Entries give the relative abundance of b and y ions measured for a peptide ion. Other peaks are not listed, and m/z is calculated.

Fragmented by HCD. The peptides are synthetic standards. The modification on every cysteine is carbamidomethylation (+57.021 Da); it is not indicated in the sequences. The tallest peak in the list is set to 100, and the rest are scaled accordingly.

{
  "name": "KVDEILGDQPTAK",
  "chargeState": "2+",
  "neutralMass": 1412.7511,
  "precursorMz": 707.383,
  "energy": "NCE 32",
  "peak_mz": [1285.663,1267.653,1196.616,1186.595,1071.568,998.515,942.525,870.457,829.441,755.430,716.357,698.408,659.336,598.812,585.324,544.309,499.761,472.240,435.732,416.250,343.198,319.198,228.171,218.150,147.113],
  "intensity": [33,7,4,91,27,30,36,34,100,6,99,39,11,1,39,40,3,19,1,100,31,11,19,26,19],
  "ion": ["y12","b12","b11","y11","y10","b9","y9","b8","y8","b7","y7","b6","y6","b11 2+","b5","y5","b9 2+","b4","b8 2+","y4","b3","y3","b2","y2","y1"]
}

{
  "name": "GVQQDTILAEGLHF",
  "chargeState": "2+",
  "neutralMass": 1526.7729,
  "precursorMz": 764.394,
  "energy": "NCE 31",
  "peak_mz": [1371.690,1243.632,1225.642,1115.573,1000.546,899.499,786.414,742.373,686.349,673.330,629.289,602.293,528.241,473.251,416.229,413.214,303.145,285.156,157.097],
  "intensity": [5,33,8,55,38,36,100,7,4,84,10,37,6,45,8,8,91,47,37],
  "ion": ["y12","y11","b12","y10","y9","y8","y7","b7","y12 2+","y6","b6","y5","b5","y4","y3","b4","y2","b3","b2"]
}

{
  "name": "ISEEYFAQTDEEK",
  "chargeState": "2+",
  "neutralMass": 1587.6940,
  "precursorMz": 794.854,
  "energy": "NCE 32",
  "peak_mz": [1475.617,1388.585,1259.543,1130.500,968.436,967.437,820.368,749.331,622.272,621.273,520.225,484.222,459.209,405.198,330.166,276.155,201.123,147.113],
  "intensity": [29,18,30,71,21,100,100,35,11,59,24,2,15,22,10,12,28,10],
  "ion": ["y12","y11","y10","y9","b8","y8","y7","y6","b5","y5","y4","y8 2+","b4","y3","b3","y2","b2","y1"]
}

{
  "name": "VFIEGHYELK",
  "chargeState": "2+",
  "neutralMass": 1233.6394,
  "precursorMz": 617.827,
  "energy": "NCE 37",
  "peak_mz": [1135.578,988.510,975.457,875.426,746.383,689.362,683.351,552.303,494.759,438.217,389.239,373.695,260.197,247.144,147.113],
  "intensity": [13,53,5,64,56,18,5,46,4,4,11,3,38,100,40],
  "ion": ["y9","y8","b8","y7","y6","y5","b6","y4","y8 2+","y7 2+","y3","y6 2+","y2","b2","y1"]
}

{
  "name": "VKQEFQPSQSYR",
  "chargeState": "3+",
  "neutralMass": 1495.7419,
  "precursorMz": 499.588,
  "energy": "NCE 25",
  "peak_mz": [865.416,760.399,737.358,699.344,640.305,635.297,632.340,553.273,485.272,472.745,433.212,429.229,425.214,380.703,369.182,356.229,338.182,316.674,277.140,228.171,175.119],
  "intensity": [1,16,100,6,17,1,11,26,6,2,1,1,16,14,60,3,3,5,2,6,2],
  "ion": ["y7","b6","y6","y11 2+","y5","y10 2+","b5","y4","b4","b8 2+","y7 2+","b7 2+","y3","b6 2+","y6 2+","b3","y2","b5 2+","y4 2+","b2","y1"]
}

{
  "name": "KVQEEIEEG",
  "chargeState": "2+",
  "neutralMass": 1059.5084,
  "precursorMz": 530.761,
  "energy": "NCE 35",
  "peak_mz": [856.441,727.398,614.314,485.272,356.229,334.124,307.661,228.171,205.082],
  "intensity": [85,100,97,18,24,9,6,9,33],
  "ion": ["b7","b6","b5","b4","b3","y3","b5 2+","b2","y2"]
}

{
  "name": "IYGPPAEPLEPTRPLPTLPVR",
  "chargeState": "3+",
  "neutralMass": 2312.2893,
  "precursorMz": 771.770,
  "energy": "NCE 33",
  "peak_mz": [1100.610,1020.562,1019.078,990.568,942.041,893.515,892.561,857.996,816.443,793.475,744.948,728.361,688.406,682.425,623.885,484.324,371.240,341.716,334.176,277.155,175.119],
  "intensity": [7,16,58,13,97,23,9,15,3,100,2,2,4,4,26,1,4,1,7,11,17],
  "ion": ["y20 2+","b19 2+","y19 2+","y18 2+","y17 2+","y16 2+","y8","y15 2+","b15 2+","y14 2+","y13 2+","b7","y12 2+","y6","y11 2+","y4","y3","y6 2+","b3","b2","y1"]
}

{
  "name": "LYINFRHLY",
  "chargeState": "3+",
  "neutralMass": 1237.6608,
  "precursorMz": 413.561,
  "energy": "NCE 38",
  "peak_mz": [962.521,849.437,807.451,735.394,651.350,588.325,481.764,432.224,295.165,277.155,182.081],
  "intensity": [20,100,6,21,10,10,4,8,5,9,12],
  "ion": ["y7","y6","b6","y5","b5","y4","y7 2+","y3","y2","b2","y1"]
}

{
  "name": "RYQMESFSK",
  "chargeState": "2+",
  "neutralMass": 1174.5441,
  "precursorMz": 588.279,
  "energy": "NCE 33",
  "peak_mz": [1029.446,942.414,856.387,795.345,728.328,708.313,597.288,579.271,515.227,468.245,448.230,398.176,381.213,354.660,320.172,234.145,147.113],
  "intensity": [37,56,2,100,4,65,4,55,3,19,23,7,15,5,5,91,60],
  "ion": ["b8","b7","y7","b6","y6","b5","y5","b4","b8 2+","y4","b3","b6 2+","y3","b5 2+","b2","y2","y1"]
}

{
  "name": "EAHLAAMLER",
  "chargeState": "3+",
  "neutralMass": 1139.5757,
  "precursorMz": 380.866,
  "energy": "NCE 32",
  "peak_mz": [690.360,619.323,593.304,548.286,522.267,451.230,417.246,338.146,304.162,274.647,226.119,209.126,201.087,175.119],
  "intensity": [4,10,18,34,25,14,100,26,55,3,4,4,3,76],
  "ion": ["y6","y5","b6","y4","b5","b4","y3","b3","y2","y4 2+","b4 2+","y3 2+","b2","y1"]
}

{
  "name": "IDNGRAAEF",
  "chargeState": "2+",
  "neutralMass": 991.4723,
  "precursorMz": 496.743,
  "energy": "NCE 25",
  "peak_mz": [879.396,827.401,764.369,698.358,650.326,627.321,593.304,556.284,440.201,437.203,414.204,382.688,366.166,349.683,343.161,295.129,229.118,166.086],
  "intensity": [100,67,90,29,17,5,1,3,1,1,18,2,1,4,4,6,40,48],
  "ion": ["y8","b8","y7","b7","y6","b6","y5","b5","y8 2+","y4","b8 2+","y7 2+","y3","b7 2+","b3","y2","b2","y1"]
}

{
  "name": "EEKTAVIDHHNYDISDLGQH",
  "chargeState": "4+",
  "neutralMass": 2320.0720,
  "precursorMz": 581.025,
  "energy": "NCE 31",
  "peak_mz": [1023.511,934.427,886.452,884.411,833.397,832.377,776.855,775.835,769.384,719.341,718.321,688.336,658.341,656.300,637.810,611.955,584.944,580.788,569.268,559.272,524.241,518.239,488.235,479.897,454.241,387.187,385.196,341.157,328.654,284.135,259.092,227.624,156.077],
  "intensity": [4,8,4,8,7,4,83,4,21,6,3,3,12,100,11,3,1,11,57,7,2,28,4,2,63,6,2,64,9,7,2,7,97],
  "ion": ["b9","b16 2+","b8","y8","b14 2+","y14 2+","b13 2+","y13 2+","y7","b12 2+","y12 2+","y18 3+","b6","y6","b11 2+","y16 3+","b15 3+","b10 2+","y5","b5","y9 2+","b13 3+","b4","b12 3+","y4","b3","y7 2+","y3","y6 2+","y2","b2","y4 2+","y1"]
}

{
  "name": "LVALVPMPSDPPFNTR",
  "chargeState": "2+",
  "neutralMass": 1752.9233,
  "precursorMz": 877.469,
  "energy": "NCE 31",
  "peak_mz": [1357.657,1258.589,1030.495,731.383,679.332,634.331,629.798,515.751,496.349,397.281,284.197,213.160],
  "intensity": [4,60,12,100,2,2,2,9,6,34,53,13],
  "ion": ["y12","y11","y9","y6","y12 2+","y5","y11 2+","y9 2+","b5","b4","b3","b2"]
}

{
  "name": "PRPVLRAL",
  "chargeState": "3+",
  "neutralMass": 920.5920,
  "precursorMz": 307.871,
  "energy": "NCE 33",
  "peak_mz": [668.445,571.393,563.366,472.324,450.282,412.777,360.237,359.240,351.214,334.726,254.161,225.645,203.139,176.111,132.102,127.584],
  "intensity": [30,62,5,99,17,28,21,65,8,5,100,2,6,1,7,7],
  "ion": ["y6","y5","b5","y4","b4","y7 2+","b6 2+","y3","b3","y6 2+","b2","b4 2+","y2","b3 2+","y1","b2 2+"]
}